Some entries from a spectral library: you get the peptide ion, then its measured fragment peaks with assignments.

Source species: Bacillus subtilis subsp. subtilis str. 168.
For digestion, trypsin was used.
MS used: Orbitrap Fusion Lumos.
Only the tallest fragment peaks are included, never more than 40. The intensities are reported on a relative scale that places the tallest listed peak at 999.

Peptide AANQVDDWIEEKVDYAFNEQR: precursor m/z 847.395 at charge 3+
peak_mz=159.092 | i=69 | id=W immonium / peak_mz=178.278 | i=278 / peak_mz=178.283 | i=487
peak_mz=243.109 | i=222 | id=int NQ / peak_mz=257.124 | i=91 | id=b3 / peak_mz=274.151 | i=76
peak_mz=303.177 | i=81 | id=y2 / peak_mz=314.146 | i=62 | id=int ANQ / peak_mz=368.156 | i=69 | id=b4-NH3
peak_mz=385.183 | i=209 | id=b4 / peak_mz=417.139 | i=61 | id=int DDW / peak_mz=467.224 | i=82 | id=b5-NH3
peak_mz=484.251 | i=176 | id=b5 / peak_mz=546.262 | i=122 | id=y4 / peak_mz=693.330 | i=160 | id=y5
peak_mz=764.363 | i=265 | id=y6 / peak_mz=789.026 | i=63 / peak_mz=800.372 | i=144
peak_mz=807.874 | i=72 / peak_mz=820.899 | i=168 | id=y13++ / peak_mz=841.389 | i=76 | id=prec-H2O+++
peak_mz=841.723 | i=271 | id=prec-NH3+++ / peak_mz=913.938 | i=131 | id=y14++ / peak_mz=914.439 | i=188 | id=y14++ 13C
peak_mz=927.430 | i=225 | id=y7 / peak_mz=971.455 | i=107 | id=y15++ / peak_mz=1015.474 | i=70
peak_mz=1028.964 | i=582 | id=y16++ / peak_mz=1029.466 | i=999 | id=y16++ 13C / peak_mz=1042.458 | i=359 | id=y8
peak_mz=1078.499 | i=577 | id=y17++ / peak_mz=1134.019 | i=77 | id=y18-NH3++ / peak_mz=1141.526 | i=141 | id=y9
peak_mz=1142.528 | i=339 / peak_mz=1192.040 | i=89 / peak_mz=1200.052 | i=179
peak_mz=1240.555 | i=64 / peak_mz=1269.618 | i=94 | id=y10 / peak_mz=1398.662 | i=72 | id=y11
peak_mz=1527.710 | i=91 | id=y12
ID confidence: 0.99